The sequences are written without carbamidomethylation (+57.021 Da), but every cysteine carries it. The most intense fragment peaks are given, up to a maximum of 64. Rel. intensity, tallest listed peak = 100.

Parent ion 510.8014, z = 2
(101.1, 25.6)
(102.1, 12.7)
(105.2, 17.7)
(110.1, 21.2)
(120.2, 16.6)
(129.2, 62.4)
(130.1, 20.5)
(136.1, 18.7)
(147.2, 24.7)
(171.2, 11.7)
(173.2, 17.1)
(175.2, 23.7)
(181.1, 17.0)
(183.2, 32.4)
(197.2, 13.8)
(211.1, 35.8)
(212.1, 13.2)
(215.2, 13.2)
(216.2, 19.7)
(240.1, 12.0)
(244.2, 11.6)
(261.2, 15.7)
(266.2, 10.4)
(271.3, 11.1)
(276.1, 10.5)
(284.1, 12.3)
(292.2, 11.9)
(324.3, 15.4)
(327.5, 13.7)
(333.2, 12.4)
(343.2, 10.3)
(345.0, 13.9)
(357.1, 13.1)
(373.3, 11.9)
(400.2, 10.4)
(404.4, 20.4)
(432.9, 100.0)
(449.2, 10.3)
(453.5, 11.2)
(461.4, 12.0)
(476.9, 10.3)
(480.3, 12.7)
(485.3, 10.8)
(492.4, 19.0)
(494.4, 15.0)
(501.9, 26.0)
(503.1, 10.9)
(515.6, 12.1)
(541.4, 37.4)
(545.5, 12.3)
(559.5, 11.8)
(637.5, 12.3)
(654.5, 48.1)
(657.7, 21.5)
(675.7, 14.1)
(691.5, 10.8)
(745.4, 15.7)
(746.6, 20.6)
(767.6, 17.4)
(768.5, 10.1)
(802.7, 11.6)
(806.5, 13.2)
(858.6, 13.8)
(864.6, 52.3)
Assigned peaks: 175.2 [y1 +R], 333.2 [y3 +GT], 404.4 [y4 +A], 541.4 [y5 +H], 271.3 [y5++], 654.5 [y6 +L], 767.6 [y7 +L], 864.6 [y8 +P], 432.9 [y8++], 637.5 [y6-NH3], 129.2 [a2], 501.9 [prec-H2O++], 110.1 [immonium H], 768.5 [y7 M+1]
Possible identities:
- GVPLLHAGTR | 0.99
Error: +0.6 ppm
Intensity explained: 38%
Bonds covered: 7 of 9
From protein: Uncharacterized protein (DR_1744, Q9RTL6)
Species: Deinococcus radiodurans
Measured neutral mass: 1019.588 Da
Stretches of unproven order: G1-V2, G8-T9

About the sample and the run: The digesting enzyme was trypsin. The data were collected using HCD fragmentation. Low-resolution MS/MS; allow 0.5 m/z on fragment masses.